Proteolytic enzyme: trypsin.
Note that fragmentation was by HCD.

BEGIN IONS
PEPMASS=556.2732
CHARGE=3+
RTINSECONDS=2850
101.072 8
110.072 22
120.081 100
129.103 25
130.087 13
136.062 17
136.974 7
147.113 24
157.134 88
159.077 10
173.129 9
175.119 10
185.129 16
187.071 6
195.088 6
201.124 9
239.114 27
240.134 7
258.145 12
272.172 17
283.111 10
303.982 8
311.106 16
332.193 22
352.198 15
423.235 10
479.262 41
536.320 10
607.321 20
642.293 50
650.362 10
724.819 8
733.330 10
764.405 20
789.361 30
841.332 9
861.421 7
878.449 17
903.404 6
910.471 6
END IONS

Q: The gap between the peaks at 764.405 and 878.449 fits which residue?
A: A difference of 114.044 is observed; it matches asparagine (N), residue mass 114.043.

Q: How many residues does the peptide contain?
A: The peptide has 14 residues.

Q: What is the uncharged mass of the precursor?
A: The expression (m/z − 1.00728) × 3 evaluates to 1665.798 Da.

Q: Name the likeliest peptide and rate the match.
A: AITHLNNNFM(diox)FGQK
Reliability: fairly high
Runners-up: none

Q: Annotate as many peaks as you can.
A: immonium Q = 101.072, immonium H = 110.072, immonium F = 120.081, y1-H2O+ = 129.103, y1-NH3+ = 130.087, y1+ = 147.113, a2+ = 157.134, b2+ = 185.129, internal-TH = 239.114, y4++ = 240.134, y2-NH3+ = 258.145, internal-FM(diox)-CO = 283.111, internal-FM(diox) = 311.106, y3+ = 332.193, internal-ITH = 352.198, b4+ = 423.235, y4+ = 479.262, b5+ = 536.320, y5+ = 642.293, b6+ = 650.362, y12-NH3++ = 733.330, b7+ = 764.405, y6+ = 789.361, b8-NH3+ = 861.421, b8+ = 878.449, y7+ = 903.404

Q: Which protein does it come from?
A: Heterogeneous nuclear ribonucleoprotein L (Hnrnpl, Q8R081), residues 432 to 445.

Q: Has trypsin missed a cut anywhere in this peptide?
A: Count: 0.

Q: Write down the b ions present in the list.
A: b2, b4, b5, b6, b7 and b8.

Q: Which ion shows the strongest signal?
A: The ion immonium F accounts for m/z 120.081: the immonium ion of phenylalanine.